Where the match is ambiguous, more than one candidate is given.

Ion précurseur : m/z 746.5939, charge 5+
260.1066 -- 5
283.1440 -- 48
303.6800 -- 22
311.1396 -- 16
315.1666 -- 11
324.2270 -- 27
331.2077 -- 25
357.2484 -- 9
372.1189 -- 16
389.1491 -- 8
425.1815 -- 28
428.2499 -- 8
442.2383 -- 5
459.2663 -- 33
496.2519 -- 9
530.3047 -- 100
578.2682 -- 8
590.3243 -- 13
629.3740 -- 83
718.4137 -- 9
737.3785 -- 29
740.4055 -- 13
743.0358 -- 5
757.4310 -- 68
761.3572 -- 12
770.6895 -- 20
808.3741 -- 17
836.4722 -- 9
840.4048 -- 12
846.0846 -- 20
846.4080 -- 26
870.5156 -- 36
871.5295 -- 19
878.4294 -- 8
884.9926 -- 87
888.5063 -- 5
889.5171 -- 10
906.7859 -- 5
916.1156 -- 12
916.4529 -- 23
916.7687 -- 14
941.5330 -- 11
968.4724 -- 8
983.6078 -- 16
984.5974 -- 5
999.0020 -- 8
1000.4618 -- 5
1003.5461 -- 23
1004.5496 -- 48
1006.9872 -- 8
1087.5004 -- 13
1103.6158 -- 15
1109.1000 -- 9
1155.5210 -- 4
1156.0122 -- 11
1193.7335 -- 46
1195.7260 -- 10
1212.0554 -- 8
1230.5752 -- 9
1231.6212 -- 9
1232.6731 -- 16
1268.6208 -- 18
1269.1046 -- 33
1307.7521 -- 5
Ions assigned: 331.2077 = y3 +GVR, 459.2663 = y4 +Q, 530.3047 = y5 +A, 629.3740 = y6 +V, 757.4310 = y7 +Q, 870.5156 = y8 +L, 983.6078 = y9 +I, 1193.7335 = y11 +PI, 311.1396 = b2 +YF, 425.1815 = b3 +N, 1155.5210 = b22++, 770.6895 = b22+++, 1212.0554 = b23++ +L, 808.3741 = b23+++, 1268.6208 = b24++ +L, 846.0846 = b24+++, 878.4294 = b25+++ +P, 916.1156 = b26+++ +I, 442.2383 = y4-NH3, 740.4055 = y7-NH3, 1103.6158 = y20-NH3++, 578.2682 = b5-NH3, 283.1440 = a2, 315.1666 = internal GSIG, 324.2270 = internal LLP, 916.4529 = b26+++ isotope
Candidate: YFNVAGAKPDGSIGEDHSPETHLLPIILQVAQGVR (confidence 0.90)
Modifications: none; Formula: C167H262N46O51; Calculated monoisotopic mass: 3727.9322 Da; Mass error: +0.2 ppm; Explained intensity: 56%; Cleavages seen: 13 of 34; Organism: Streptococcus mutans; Precursor neutral mass: 3727.933 Da; Residues the ladder does not order: Y1-F2, V4-H22, G33-R35

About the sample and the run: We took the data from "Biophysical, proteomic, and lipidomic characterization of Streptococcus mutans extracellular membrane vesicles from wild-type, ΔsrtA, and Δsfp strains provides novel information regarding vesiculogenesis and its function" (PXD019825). The biological material was derived from Streptococcus mutans serotype C. The enzyme used for digestion was trypsin. Data were collected on Q Exactive HF.